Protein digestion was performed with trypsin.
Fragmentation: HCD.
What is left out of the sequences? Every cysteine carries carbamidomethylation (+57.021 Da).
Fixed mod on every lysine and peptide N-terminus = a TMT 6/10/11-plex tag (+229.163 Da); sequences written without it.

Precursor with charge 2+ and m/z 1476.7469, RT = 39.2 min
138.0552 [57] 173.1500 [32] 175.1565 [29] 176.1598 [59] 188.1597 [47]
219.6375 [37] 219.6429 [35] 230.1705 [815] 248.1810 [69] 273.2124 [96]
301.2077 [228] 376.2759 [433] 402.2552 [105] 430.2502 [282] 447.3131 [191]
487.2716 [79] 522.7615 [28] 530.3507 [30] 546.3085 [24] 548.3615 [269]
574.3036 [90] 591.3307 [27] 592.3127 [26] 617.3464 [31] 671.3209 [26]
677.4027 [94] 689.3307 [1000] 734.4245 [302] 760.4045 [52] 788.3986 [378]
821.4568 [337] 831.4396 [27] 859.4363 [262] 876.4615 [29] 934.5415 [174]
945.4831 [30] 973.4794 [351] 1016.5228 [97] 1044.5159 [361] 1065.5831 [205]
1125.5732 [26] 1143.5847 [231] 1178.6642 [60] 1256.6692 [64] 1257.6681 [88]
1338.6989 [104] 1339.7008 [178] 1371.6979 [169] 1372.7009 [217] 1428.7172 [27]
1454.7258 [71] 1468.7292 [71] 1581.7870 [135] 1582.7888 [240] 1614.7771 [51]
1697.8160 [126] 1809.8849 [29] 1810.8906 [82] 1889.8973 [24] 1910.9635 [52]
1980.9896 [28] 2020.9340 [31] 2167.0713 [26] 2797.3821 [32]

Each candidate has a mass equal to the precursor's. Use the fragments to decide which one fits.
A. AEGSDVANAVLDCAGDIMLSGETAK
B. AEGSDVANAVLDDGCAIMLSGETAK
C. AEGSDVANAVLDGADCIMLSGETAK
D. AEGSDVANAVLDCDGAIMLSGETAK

It's C: AEGSDVANAVLDGADCIMLSGETAK. b and y ions that find a matching peak: 23 for A, 23 for B, 26 for C and 23 for D.

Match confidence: 99%
Assignments:
- 230.1705: whole tag
- 273.2124: a1
- 301.2077: b1
- 376.2759: y1
- 402.2552: a2
- 430.2502: b2
- 447.3131: y2
- 487.2716: b3
- 530.3507: y3-H2O
- 546.3085: a4
- 548.3615: y3
- 574.3036: b4
- 671.3209: b5-H2O
- 677.4027: y4
- 689.3307: b5
- 734.4245: y5
- 760.4045: a6
- 788.3986: b6
- 821.4568: y6
- 831.4396: a7
- 859.4363: b7
- 934.5415: y7
- 945.4831: a8
- 973.4794: b8
- 1016.5228: a9
- 1044.5159: b9
- 1065.5831: y8
- 1125.5732: b10-H2O
- 1143.5847: b10
- 1178.6642: y9
- 1256.6692: b11
- 1257.6681: b11 M+1
- 1338.6989: y10
- 1371.6979: b12
- 1372.7009: b12 M+1
- 1428.7172: b13
- 1581.7870: y13
- 1582.7888: y13 M+1
- 1614.7771: b15
- 1809.8849: y15